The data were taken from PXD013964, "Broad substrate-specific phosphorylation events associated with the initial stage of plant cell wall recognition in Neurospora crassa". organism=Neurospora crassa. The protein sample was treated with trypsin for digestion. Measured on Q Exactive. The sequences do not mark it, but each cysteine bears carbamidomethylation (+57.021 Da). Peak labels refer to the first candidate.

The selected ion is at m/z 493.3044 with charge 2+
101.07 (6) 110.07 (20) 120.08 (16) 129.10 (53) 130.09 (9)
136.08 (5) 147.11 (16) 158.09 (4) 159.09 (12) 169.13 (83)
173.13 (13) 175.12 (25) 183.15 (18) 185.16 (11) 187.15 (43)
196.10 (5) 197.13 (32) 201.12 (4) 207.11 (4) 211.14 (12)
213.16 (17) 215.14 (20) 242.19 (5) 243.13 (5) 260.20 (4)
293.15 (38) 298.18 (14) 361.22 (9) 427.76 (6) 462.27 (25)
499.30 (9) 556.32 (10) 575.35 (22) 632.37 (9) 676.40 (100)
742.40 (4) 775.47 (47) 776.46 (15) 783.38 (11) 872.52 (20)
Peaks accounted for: y1-NH3+ 158.09; y1+ 175.12; a2+ 183.15; b2+ 211.14; internal PVT 298.18; y3+ 361.22; y8-H2O++ 427.76; y4+ 462.27; y5+ 575.35; y6+ 676.40; y7+ 775.47; y8+ 872.52
Putative IDs:
#1 IPVTITVSR | very strong, 99%
Mods: none
Theoretical neutral mass: 984.5968 Da
Cleavages seen: 7 of 8
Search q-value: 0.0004
Source protein: Large ribosomal subunit protein uL15m (mrpl10, Q7SB98)
Position in protein: 173-181
Taxon: Neurospora crassa
Observed mass: 984.594 Da
Stretches of unproven order: V7-S8